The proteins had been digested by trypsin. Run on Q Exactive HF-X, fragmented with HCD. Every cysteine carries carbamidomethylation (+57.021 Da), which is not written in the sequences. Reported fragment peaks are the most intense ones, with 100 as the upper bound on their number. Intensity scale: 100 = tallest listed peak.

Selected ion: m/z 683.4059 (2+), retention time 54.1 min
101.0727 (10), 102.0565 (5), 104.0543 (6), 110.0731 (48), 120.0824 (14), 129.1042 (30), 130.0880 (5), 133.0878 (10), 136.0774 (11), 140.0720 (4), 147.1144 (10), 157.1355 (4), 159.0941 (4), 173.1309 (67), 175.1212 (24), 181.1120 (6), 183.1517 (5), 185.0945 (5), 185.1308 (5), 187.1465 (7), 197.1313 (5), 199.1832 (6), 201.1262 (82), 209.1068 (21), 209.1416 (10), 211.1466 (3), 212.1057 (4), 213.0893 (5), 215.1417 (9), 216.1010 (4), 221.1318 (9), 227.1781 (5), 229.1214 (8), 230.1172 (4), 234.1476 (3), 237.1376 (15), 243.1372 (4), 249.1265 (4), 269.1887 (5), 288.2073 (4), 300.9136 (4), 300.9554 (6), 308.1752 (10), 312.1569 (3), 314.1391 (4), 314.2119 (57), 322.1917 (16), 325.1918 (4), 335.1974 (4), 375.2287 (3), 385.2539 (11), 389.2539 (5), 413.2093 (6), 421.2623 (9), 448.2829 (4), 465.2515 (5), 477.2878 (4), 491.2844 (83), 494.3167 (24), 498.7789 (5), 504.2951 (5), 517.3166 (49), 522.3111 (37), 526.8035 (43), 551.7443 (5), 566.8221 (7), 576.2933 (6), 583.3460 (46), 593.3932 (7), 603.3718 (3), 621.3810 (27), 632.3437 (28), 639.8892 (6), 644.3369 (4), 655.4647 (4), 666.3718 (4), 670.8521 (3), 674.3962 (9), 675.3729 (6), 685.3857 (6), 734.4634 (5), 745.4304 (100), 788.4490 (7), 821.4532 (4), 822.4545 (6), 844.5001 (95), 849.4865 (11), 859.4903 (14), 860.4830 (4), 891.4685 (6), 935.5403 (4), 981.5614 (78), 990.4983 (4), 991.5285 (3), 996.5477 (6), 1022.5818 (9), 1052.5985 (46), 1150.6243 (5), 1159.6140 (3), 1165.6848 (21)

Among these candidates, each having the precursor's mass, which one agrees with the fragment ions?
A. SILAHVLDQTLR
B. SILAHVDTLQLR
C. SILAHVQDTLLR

SILAHVLDQTLR, labeled A.

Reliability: firm, 99%
Fragment assignments: imm(Q) (101.07) | imm(H) (110.07) | LA-CO internal (157.14) | a2 (173.13) | y1 (175.12) | AH-CO internal (181.11) | LA internal (185.13) | TL-CO internal (187.15) | TL-H2O internal (197.13) | IL-CO internal (199.18) | b2 (201.13) | AH internal (209.11) | HV-CO internal (209.14) | QT-H2O internal (212.11) | TL internal (215.14) | IL internal (227.18) | LD internal (229.12) | QT internal (230.12) | HV internal (237.14) | y2 (288.21) | AHV internal (308.18) | b3 (314.21) | LAH internal (322.19) | b4 (385.25) | y3 (389.25) | LAHV internal (421.26) | HVLD internal (465.25) | y8²⁺ (491.28) | a5 (494.32) | b5-H2O (504.30) | y4 (517.32) | b5 (522.31) | y9²⁺ (526.80) | y10²⁺ (583.35) | b6-H2O (603.37) | b6 (621.38) | y5 (632.34) | y11²⁺ (639.89) | parent-H2O²⁺ (674.40) | b7 (734.46) | y6 (745.43) | y7 (844.50) | b8 (849.49) | y8 (981.56) | y9 (1052.60) | y10 (1165.68)